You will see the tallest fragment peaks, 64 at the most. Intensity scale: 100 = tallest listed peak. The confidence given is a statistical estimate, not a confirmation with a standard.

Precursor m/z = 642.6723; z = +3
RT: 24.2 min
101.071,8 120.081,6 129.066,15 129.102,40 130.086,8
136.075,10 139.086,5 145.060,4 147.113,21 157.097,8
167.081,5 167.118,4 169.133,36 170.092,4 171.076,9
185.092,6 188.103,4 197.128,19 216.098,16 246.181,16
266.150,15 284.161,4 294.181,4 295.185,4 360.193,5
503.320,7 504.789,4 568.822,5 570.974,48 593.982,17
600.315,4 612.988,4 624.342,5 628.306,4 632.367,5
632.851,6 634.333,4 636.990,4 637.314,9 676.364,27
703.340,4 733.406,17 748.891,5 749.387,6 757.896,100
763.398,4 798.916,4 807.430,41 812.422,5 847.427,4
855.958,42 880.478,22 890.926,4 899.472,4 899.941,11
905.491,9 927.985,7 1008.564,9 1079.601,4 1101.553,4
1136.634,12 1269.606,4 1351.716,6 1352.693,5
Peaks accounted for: a2 (101.071); imm. F (120.081); b2 (129.066); y1-H2O (129.102); y1-NH3 (130.086); imm. Y (136.075); GS internal (145.060); y1 (147.113); SP-CO internal (157.097); SP-H2O internal (167.081); PV-CO internal (169.133); SP internal (185.092); a3 (188.103); PV internal (197.128); b3 (216.098); y2 (246.181); SPV-H2O internal (266.150); SPV internal (284.161); PVY internal (360.193); y5 (503.320); y9(2+) (504.789); y11(2+) (568.822); y16(3+) (570.974); y12-NH3(2+) (624.342); y6 (632.367); y12(2+) (632.851); parent-NH3(3+) (636.990); y13(2+) (676.364); b14-H2O(2+) (703.340); y7 (733.406); y14-H2O(2+) (748.891); y14-NH3(2+) (749.387); y14(2+) (757.896); y15-NH3(2+) (798.916); y15(2+) (807.430); y16(2+) (855.958); y8 (880.478); y17(2+) (899.472); y18(2+) (927.985); y9 (1008.564); y10 (1079.601); y11 (1136.634); y13 (1351.716)
Best match: AGSPVYSQGAKFTESGIVK
Assignment confidence: high, 99%
PTMs: none
Formula: C86H136N22O28
Intensity explained: 84%
Cleavages seen: 16 of 18
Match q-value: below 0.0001
Source protein: alpha-L-fucosidase (Amuc_0392, B2UNB9)
Position in protein: 534-552
Taxon: Akkermansia muciniphila
Measured neutral mass: 1924.995 Da

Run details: Species sampled: Akkermansia muciniphila ATCC BAA-835. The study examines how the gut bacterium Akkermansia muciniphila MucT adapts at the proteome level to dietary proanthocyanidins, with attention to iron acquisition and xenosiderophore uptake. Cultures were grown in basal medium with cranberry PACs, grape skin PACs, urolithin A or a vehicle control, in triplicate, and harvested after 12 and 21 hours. Experimental condition: strain: MucT (ATCC BAA-835); material: cells; medium: basal medium; treatment: vehicle control; time: 12 h. Proteins were subjected to digestion with trypsin. MS/MS on Orbitrap Exploris 480, fragmentation by HCD.